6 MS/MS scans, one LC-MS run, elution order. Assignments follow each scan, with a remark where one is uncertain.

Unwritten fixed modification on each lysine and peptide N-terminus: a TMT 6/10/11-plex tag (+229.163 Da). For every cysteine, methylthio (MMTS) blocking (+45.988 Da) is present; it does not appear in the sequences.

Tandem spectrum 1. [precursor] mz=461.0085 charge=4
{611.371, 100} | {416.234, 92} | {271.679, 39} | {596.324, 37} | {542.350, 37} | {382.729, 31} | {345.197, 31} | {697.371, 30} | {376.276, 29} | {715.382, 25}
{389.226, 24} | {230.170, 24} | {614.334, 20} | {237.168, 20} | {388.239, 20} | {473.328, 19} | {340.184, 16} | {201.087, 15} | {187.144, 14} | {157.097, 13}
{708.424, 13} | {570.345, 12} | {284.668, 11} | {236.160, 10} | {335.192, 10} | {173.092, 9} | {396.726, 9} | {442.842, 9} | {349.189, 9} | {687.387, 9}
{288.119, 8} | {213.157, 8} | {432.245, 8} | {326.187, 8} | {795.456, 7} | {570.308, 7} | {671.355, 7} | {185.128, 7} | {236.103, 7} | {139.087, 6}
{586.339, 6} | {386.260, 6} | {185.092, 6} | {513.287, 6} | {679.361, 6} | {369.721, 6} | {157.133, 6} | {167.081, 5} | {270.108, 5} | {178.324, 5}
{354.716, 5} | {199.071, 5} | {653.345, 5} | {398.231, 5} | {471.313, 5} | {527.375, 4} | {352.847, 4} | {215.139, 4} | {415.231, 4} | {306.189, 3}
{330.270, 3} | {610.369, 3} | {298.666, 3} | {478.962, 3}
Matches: none found
Neutral mass: 1840.005 Da

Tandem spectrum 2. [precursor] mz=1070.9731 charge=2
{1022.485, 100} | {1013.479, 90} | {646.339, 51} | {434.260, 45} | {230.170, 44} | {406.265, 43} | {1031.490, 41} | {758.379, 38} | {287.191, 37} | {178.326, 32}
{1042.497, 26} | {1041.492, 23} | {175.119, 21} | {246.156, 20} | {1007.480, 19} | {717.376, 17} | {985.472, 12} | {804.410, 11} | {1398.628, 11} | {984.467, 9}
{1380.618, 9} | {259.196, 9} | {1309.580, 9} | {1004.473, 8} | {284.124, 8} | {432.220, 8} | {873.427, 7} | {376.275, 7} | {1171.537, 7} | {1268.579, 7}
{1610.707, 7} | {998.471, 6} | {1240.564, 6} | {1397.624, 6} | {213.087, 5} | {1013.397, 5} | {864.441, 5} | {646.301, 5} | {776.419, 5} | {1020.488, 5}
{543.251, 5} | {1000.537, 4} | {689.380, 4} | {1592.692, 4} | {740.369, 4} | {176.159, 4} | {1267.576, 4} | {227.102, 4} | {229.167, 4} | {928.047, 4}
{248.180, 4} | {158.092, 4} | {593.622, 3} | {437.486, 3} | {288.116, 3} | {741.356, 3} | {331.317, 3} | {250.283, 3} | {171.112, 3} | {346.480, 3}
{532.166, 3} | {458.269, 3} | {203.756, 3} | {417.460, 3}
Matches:
1. GFPDASS(+79.97)EGPEPTQGEAR (confidence 95%)
Calculated monoisotopic mass: 2139.9313 Da; Neutral mass: 2139.932 Da
What each peak is:
{1022.485, 100} none | {1013.479, 90} none | {646.339, 51} b4 | {434.260, 45} b2 | {230.170, 44} cleaved tag | {406.265, 43} a2 | {1031.490, 41} none | {758.379, 38} y7 | {287.191, 37} b1 | {178.326, 32} none
{1042.497, 26} y10+i | {1041.492, 23} y10 | {175.119, 21} y1 | {246.156, 20} y2 | {1007.480, 19} none | {717.376, 17} b5 | {985.472, 12} none | {804.410, 11} b6 | {1398.628, 11} none | {984.467, 9} y9
{1380.618, 9} none | {259.196, 9} a1 | {1309.580, 9} none | {1004.473, 8} none | {284.124, 8} int(PDA) | {432.220, 8} y4 | {873.427, 7} b7-H3PO4 | {376.275, 7} none | {1171.537, 7} none | {1268.579, 7} none
{1610.707, 7} none | {998.471, 6} none | {1240.564, 6} none | {1397.624, 6} y14-H3PO4 | {213.087, 5} none | {1013.397, 5} none | {864.441, 5} none | {646.301, 5} none | {776.419, 5} none | {1020.488, 5} none
{543.251, 5} y5-NH3 | {1000.537, 4} none | {689.380, 4} a5 | {1592.692, 4} none | {740.369, 4} y7-H2O | {176.159, 4} none | {1267.576, 4} none | {227.102, 4} none | {229.167, 4} none | {928.047, 4} none
{248.180, 4} none | {158.092, 4} y1-NH3 | {593.622, 3} none | {437.486, 3} none | {288.116, 3} none | {741.356, 3} y7-NH3 | {331.317, 3} none | {250.283, 3} none | {171.112, 3} none | {346.480, 3} none
{532.166, 3} none | {458.269, 3} none | {203.756, 3} none | {417.460, 3} none

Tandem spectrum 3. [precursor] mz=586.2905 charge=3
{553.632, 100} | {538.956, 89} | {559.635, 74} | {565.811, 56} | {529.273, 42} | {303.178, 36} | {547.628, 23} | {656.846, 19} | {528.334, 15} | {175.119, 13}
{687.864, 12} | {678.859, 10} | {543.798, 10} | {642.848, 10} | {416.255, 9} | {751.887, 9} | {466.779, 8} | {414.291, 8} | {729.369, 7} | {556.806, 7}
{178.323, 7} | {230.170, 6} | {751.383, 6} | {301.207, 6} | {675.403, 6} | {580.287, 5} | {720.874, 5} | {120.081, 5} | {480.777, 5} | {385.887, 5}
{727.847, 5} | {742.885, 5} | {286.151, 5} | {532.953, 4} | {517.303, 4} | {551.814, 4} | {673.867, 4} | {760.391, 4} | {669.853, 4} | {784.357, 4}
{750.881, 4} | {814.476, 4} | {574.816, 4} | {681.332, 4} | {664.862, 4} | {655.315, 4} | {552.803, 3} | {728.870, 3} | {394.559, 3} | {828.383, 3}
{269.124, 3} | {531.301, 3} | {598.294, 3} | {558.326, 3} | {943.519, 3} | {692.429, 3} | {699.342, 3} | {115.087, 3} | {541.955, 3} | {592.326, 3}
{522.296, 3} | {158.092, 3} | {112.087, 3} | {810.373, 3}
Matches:
1. ALNFRETS(+79.97)PEQR (confidence 95%)
Calculated monoisotopic mass: 1755.8508 Da; Neutral mass: 1755.850 Da
What each peak is:
{553.632, 100} precursor-H3PO4³⁺ | {538.956, 89} none | {559.635, 74} none | {565.811, 56} b8-H3PO4²⁺ | {529.273, 42} y4 | {303.178, 36} y2 | {547.628, 23} none | {656.846, 19} none | {528.334, 15} b3 | {175.119, 13} y1
{687.864, 12} none | {678.859, 10} b10-H3PO4²⁺ | {543.798, 10} none | {642.848, 10} none | {416.255, 9} b5²⁺ | {751.887, 9} none | {466.779, 8} none | {414.291, 8} b2 | {729.369, 7} none | {556.806, 7} none
{178.323, 7} none | {230.170, 6} cleaved tag | {751.383, 6} none | {301.207, 6} b1 | {675.403, 6} b4 | {580.287, 5} precursor-H2O³⁺ | {720.874, 5} none | {120.081, 5} imm. F | {480.777, 5} b6²⁺ | {385.887, 5} none
{727.847, 5} b10²⁺ | {742.885, 5} b11-H3PO4²⁺ | {286.151, 5} y2-NH3 | {532.953, 4} none | {517.303, 4} none | {551.814, 4} none | {673.867, 4} none | {760.391, 4} none | {669.853, 4} none | {784.357, 4} none
{750.881, 4} none | {814.476, 4} b5-NH3 | {574.816, 4} none | {681.332, 4} none | {664.862, 4} none | {655.315, 4} none | {552.803, 3} none | {728.870, 3} none | {394.559, 3} none | {828.383, 3} y7-H3PO4
{269.124, 3} none | {531.301, 3} b7²⁺ | {598.294, 3} y5-H3PO4 | {558.326, 3} none | {943.519, 3} b6-NH3 | {692.429, 3} none | {699.342, 3} y6-H3PO4 | {115.087, 3} none | {541.955, 3} none | {592.326, 3} none
{522.296, 3} b7-H2O²⁺ | {158.092, 3} y1-NH3 | {112.087, 3} imm. R-NH3 | {810.373, 3} none

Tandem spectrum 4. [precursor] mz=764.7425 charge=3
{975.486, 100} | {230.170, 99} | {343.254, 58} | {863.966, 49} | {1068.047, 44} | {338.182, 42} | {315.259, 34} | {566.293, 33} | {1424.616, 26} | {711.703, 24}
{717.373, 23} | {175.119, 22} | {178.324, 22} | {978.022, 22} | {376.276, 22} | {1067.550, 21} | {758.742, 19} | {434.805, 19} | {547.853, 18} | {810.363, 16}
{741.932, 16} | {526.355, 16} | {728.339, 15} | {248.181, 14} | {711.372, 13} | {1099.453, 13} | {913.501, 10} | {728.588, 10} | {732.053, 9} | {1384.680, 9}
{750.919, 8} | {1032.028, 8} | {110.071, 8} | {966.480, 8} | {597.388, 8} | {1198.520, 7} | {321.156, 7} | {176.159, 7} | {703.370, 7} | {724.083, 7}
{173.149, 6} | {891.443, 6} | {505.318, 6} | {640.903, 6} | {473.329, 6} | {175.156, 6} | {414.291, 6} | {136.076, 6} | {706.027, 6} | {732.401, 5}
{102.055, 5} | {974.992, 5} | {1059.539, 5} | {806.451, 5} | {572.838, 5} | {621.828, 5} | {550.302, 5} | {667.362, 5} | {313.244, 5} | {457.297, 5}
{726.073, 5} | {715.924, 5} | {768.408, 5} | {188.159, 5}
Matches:
1. LPAKPEVSSDEDVQ(+0.98)YR (confidence 99%)
Calculated monoisotopic mass: 2291.2051 Da; Neutral mass: 2291.206 Da
What each peak is:
{975.486, 100} y15²⁺ | {230.170, 99} cleaved tag | {343.254, 58} b1 | {863.966, 49} b12²⁺ | {1068.047, 44} none | {338.182, 42} y2 | {315.259, 34} a1 | {566.293, 33} y4 | {1424.616, 26} y12 | {711.703, 24} none
{717.373, 23} none | {175.119, 22} y1 | {178.324, 22} none | {978.022, 22} b14²⁺ | {376.276, 22} none | {1067.550, 21} none | {758.742, 19} precursor-H2O³⁺ | {434.805, 19} b4²⁺ | {547.853, 18} b6²⁺ | {810.363, 16} y6
{741.932, 16} b10²⁺ | {526.355, 16} int(PAK) | {728.339, 15} none | {248.181, 14} none | {711.372, 13} none | {1099.453, 13} y9 | {913.501, 10} b13²⁺ | {728.588, 10} none | {732.053, 9} none | {1384.680, 9} none
{750.919, 8} none | {1032.028, 8} none | {110.071, 8} none | {966.480, 8} y15-H2O²⁺ | {597.388, 8} b7²⁺ | {1198.520, 7} y10 | {321.156, 7} y2-NH3 | {176.159, 7} none | {703.370, 7} none | {724.083, 7} none
{173.149, 6} none | {891.443, 6} y13²⁺ | {505.318, 6} none | {640.903, 6} b8²⁺ | {473.329, 6} none | {175.156, 6} none | {414.291, 6} none | {136.076, 6} imm. Y | {706.027, 6} none | {732.401, 5} none
{102.055, 5} imm. E | {974.992, 5} none | {1059.539, 5} none | {806.451, 5} b11²⁺ | {572.838, 5} none | {621.828, 5} none | {550.302, 5} none | {667.362, 5} none | {313.244, 5} none | {457.297, 5} none
{726.073, 5} none | {715.924, 5} none | {768.408, 5} none | {188.159, 5} none

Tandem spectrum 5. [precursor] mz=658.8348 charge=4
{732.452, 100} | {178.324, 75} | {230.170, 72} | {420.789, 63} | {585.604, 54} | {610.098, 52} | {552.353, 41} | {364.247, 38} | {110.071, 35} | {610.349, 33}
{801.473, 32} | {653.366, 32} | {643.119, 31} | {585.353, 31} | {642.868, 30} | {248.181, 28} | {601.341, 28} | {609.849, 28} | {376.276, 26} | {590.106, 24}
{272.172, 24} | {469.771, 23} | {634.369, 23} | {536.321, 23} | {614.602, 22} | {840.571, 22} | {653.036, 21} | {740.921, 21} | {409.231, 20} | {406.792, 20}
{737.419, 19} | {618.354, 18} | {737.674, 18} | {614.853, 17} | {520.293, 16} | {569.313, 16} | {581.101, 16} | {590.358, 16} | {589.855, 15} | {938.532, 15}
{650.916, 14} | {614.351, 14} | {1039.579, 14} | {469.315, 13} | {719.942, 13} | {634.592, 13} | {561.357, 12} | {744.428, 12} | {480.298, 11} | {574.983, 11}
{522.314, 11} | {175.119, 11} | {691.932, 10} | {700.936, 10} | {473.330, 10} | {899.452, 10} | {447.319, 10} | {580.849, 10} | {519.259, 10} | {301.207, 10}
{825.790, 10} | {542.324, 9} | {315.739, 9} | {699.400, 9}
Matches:
1. AKS(+79.97)LPPS(+79.97)PVTHS(+79.97)PLLHPR (confidence 99%)
Calculated monoisotopic mass: 2631.3146 Da; Neutral mass: 2631.310 Da
What each peak is:
{732.452, 100} y6 | {178.324, 75} none | {230.170, 72} cleaved tag | {420.789, 63} b4-H3PO4²⁺ | {585.604, 54} none | {610.098, 52} none | {552.353, 41} none | {364.247, 38} b3-H3PO4²⁺ | {110.071, 35} imm. H | {610.349, 33} none
{801.473, 32} y7-H3PO4 | {653.366, 32} none | {643.119, 31} none | {585.353, 31} none | {642.868, 30} none | {248.181, 28} none | {601.341, 28} b7-H3PO4²⁺ | {609.849, 28} none | {376.276, 26} none | {590.106, 24} none
{272.172, 24} y2 | {469.771, 23} none | {634.369, 23} none | {536.321, 23} none | {614.602, 22} none | {840.571, 22} b4-H3PO4 | {653.036, 21} none | {740.921, 21} none | {409.231, 20} y3 | {406.792, 20} none
{737.419, 19} none | {618.354, 18} y11-H3PO4²⁺ | {737.674, 18} none | {614.853, 17} none | {520.293, 16} y9-H3PO4²⁺ | {569.313, 16} none | {581.101, 16} none | {590.358, 16} none | {589.855, 15} none | {938.532, 15} none
{650.916, 14} none | {614.351, 14} none | {1039.579, 14} y9-H3PO4 | {469.315, 13} b5-H3PO4²⁺ | {719.942, 13} none | {634.592, 13} none | {561.357, 12} none | {744.428, 12} none | {480.298, 11} none | {574.983, 11} none
{522.314, 11} y4 | {175.119, 11} y1 | {691.932, 10} none | {700.936, 10} none | {473.330, 10} none | {899.452, 10} y7 | {447.319, 10} none | {580.849, 10} none | {519.259, 10} none | {301.207, 10} b1
{825.790, 10} none | {542.324, 9} none | {315.739, 9} none | {699.400, 9} b9-H3PO4²⁺

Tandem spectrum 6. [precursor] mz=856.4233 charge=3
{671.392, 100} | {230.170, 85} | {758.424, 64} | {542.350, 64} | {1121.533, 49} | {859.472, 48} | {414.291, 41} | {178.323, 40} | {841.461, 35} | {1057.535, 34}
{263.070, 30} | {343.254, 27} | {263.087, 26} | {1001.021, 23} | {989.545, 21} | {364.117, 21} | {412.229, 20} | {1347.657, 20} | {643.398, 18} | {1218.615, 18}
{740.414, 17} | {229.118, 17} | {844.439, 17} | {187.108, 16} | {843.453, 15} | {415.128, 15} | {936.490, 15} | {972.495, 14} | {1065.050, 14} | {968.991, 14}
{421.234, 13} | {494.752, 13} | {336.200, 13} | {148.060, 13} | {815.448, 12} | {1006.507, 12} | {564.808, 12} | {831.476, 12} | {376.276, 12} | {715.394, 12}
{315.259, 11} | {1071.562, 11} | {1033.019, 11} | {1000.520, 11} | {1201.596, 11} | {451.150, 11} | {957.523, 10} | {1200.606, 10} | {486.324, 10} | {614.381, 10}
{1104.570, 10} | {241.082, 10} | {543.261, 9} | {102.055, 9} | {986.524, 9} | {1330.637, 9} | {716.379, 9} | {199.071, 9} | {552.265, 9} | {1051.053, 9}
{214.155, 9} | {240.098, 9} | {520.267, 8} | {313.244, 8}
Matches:
1. LAQESTM(+15.99)DVENDKQQLDE (confidence 99%)
Calculated monoisotopic mass: 2566.2474 Da; Neutral mass: 2566.248 Da
What each peak is:
{671.392, 100} b4 | {230.170, 85} cleaved tag | {758.424, 64} b5 | {542.350, 64} b3 | {1121.533, 49} b8 | {859.472, 48} b6 | {414.291, 41} b2 | {178.323, 40} none | {841.461, 35} b6-H2O | {1057.535, 34} b8-CH4SO
{263.070, 30} int(M(+15.99)D) | {343.254, 27} b1 | {263.087, 26} y2 | {1001.021, 23} none | {989.545, 21} y6 | {364.117, 21} int(TM(+15.99)D) | {412.229, 20} none | {1347.657, 20} y9 | {643.398, 18} a4 | {1218.615, 18} y8
{740.414, 17} b5-H2O | {229.118, 17} int(VE) | {844.439, 17} none | {187.108, 16} none | {843.453, 15} none | {415.128, 15} none | {936.490, 15} none | {972.495, 14} none | {1065.050, 14} none | {968.991, 14} none
{421.234, 13} none | {494.752, 13} none | {336.200, 13} none | {148.060, 13} y1 | {815.448, 12} none | {1006.507, 12} b7 | {564.808, 12} none | {831.476, 12} a6 | {376.276, 12} none | {715.394, 12} int(NDKQ)
{315.259, 11} a1 | {1071.562, 11} none | {1033.019, 11} none | {1000.520, 11} none | {1201.596, 11} y8-NH3 | {451.150, 11} int(STM(+15.99)D) | {957.523, 10} none | {1200.606, 10} y8-H2O | {486.324, 10} int(KQ) | {614.381, 10} int(KQQ)
{1104.570, 10} y7 | {241.082, 10} none | {543.261, 9} none | {102.055, 9} imm. E | {986.524, 9} none | {1330.637, 9} y9-NH3 | {716.379, 9} int(ENDK) | {199.071, 9} none | {552.265, 9} none | {1051.053, 9} none
{214.155, 9} none | {240.098, 9} none | {520.267, 8} none | {313.244, 8} none

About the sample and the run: Material from Mus musculus was analysed. Recorded for this sample: strain: C57BL/6J; material: quadriceps muscle; extract: TiO2 phosphopeptide enrichment (acetyl-lysine flow-through); sex: male; mixed groups: young, aged, aged + Corylin, pooled reference. Proteolysis: trypsin. Acquired on Orbitrap Fusion Lumos.